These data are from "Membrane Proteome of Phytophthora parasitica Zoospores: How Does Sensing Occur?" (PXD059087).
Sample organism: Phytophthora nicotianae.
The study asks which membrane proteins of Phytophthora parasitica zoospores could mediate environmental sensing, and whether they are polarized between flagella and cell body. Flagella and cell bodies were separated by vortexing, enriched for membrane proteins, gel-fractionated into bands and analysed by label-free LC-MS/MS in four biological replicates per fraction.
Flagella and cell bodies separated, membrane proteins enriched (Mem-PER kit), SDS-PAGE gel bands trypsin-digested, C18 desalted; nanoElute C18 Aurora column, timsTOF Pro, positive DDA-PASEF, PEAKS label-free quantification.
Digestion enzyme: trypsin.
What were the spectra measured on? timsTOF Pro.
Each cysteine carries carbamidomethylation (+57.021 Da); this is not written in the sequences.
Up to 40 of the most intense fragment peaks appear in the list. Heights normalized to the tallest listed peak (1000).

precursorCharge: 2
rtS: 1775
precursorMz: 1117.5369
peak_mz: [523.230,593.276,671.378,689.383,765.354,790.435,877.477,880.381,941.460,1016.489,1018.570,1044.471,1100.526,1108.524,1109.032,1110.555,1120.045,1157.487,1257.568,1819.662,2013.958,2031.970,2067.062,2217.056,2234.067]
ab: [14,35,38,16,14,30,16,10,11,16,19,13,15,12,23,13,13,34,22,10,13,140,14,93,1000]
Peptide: TTPLYLTSTVNYDTAANTCK
Match probability: 0.90
PTMs: only the fixed ones | Elemental formula: C96H152N24O35S | Error: +0.9 ppm | Explained intensity: 86% | Backbone bonds with an ion: 8 of 19 | Stretches of unproven order: P3-L6, T9-V10, N11-Y12, T14-A15, A16-K20
Fragment matches: 593.276 [y5]; 765.354 [y7]; 880.381 [y8]; 1157.487 [y10]; 2031.970 [y18]; 1016.489 [y18++]; 689.383 [b6]; 790.435 [b7]; 877.477 [b8]; 2013.958 [y18-H2O]; 671.378 [b6-H2O]; 1108.524 [precursor-H2O++]; 1109.032 [precursor-NH3++]; 2234.067 [precursor]